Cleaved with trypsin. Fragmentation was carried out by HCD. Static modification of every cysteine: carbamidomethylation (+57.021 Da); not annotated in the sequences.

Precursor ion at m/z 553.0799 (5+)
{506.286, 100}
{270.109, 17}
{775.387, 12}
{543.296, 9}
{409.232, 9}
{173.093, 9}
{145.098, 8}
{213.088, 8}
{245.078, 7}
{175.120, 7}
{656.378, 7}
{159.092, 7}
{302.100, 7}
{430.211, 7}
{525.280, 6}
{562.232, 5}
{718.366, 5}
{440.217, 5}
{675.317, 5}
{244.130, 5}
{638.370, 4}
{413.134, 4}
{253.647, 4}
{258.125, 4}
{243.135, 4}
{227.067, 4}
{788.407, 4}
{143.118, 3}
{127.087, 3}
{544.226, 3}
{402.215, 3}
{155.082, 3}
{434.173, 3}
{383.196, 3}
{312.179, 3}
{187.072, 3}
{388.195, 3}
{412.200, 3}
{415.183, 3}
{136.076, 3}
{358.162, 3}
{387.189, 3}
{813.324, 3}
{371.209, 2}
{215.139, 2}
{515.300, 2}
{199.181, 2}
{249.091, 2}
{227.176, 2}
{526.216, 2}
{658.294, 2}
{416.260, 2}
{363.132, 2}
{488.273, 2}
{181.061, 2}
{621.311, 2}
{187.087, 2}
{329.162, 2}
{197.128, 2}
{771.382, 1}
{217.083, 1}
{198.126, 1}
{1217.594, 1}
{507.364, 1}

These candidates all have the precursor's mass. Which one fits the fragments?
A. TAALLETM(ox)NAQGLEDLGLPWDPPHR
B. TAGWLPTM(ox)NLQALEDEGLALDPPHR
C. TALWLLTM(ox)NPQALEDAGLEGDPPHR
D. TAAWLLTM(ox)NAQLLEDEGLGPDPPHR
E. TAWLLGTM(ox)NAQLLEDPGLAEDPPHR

It is D, TAAWLLTM(ox)NAQLLEDEGLGPDPPHR.

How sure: confident, 99%
Assignments:
506.286  y4
270.109  int. GPD
775.387  y7
543.296  b5
409.232  y3
173.093  b2
145.098  a2
213.088  int. PD
245.078  int. ED
175.120  y1
656.378  b6
159.092  immonium W
302.100  int. DEG
430.211  b4
525.280  b5-H2O
718.366  y6
244.130  b3
638.370  b6-H2O
253.647  y4²⁺
258.125  int. AW
243.135  int. LE
227.067  int. ED-H2O
402.215  a4
155.082  b2-H2O
434.173  int. TM(ox)NA
383.196  int. LGPD
312.179  y2
187.072  int. EG
388.195  y7²⁺
412.200  b4-H2O
415.183  int. DEGL
358.162  int. LED
371.209  int. AWL
215.139  int. LT
515.300  a5
199.181  int. LL-CO
249.091  int. TM(ox)
227.176  int. LL
363.132  int. TM(ox)N
488.273  y4-H2O
621.311  y5
329.162  int. AAW
197.128  int. LT-H2O
217.083  int. ED-CO
1217.594  b11